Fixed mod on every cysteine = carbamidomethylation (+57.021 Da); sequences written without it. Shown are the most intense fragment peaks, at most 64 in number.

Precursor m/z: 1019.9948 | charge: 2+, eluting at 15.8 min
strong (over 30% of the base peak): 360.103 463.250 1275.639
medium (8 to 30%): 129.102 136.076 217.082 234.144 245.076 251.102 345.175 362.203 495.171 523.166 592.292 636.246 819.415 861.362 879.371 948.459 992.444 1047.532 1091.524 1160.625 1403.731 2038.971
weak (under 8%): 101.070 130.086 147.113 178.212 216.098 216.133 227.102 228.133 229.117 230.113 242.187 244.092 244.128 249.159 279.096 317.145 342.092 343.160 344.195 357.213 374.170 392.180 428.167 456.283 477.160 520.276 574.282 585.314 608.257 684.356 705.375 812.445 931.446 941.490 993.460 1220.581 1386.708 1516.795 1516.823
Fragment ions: 360.103: b3, 463.250: y4, 1275.639: y11, 879.371: b7, 523.166: b4, 129.102: y1-H2O, 1047.532: y9, 948.459: y8, 245.076: b2, 1403.731: y12, 495.171: a4, 2038.971: prec, 234.144: y2, 592.292: y5, 819.415: y7, 136.076: immonium Y, 345.175: y3-NH3, 217.082: a2, 636.246: b5, 251.102: int DY-CO, 1091.524: b9, 362.203: y3, 861.362: b7-H2O, 705.375: y6, 242.187: int LK, 344.195: y3-H2O, 279.096: int DY, 147.113: y1, 342.092: b3-H2O, 230.113: int TQ, 216.133: y2-H2O, 357.213: int LKD, 574.282: y5-H2O, 229.117: int DI, 1516.823: y13, 228.133: int NL, 608.257: a5, 130.086: y1-NH3, 244.092: int EN, 392.180: int DYL, 343.160: int VEN, 244.128: int KD, 216.098: int QS, 1386.708: y12-NH3, 317.145: int TQS, 456.283: int KDIV, 101.070: immonium Q, 520.276: int DYLK
Possible sequences:
- DEDYLKDIVENLETQSK (confidence 0.99)
Mods: none
Formula: C87H139N21O35
Backbone bonds with an ion: 15 of 16
Precursor neutral mass: 2037.975 Da

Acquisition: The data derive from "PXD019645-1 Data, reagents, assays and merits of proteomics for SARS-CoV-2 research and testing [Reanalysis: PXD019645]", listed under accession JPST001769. Digested with trypsin. Measurements were performed with Orbitrap Fusion Lumos as the instrument.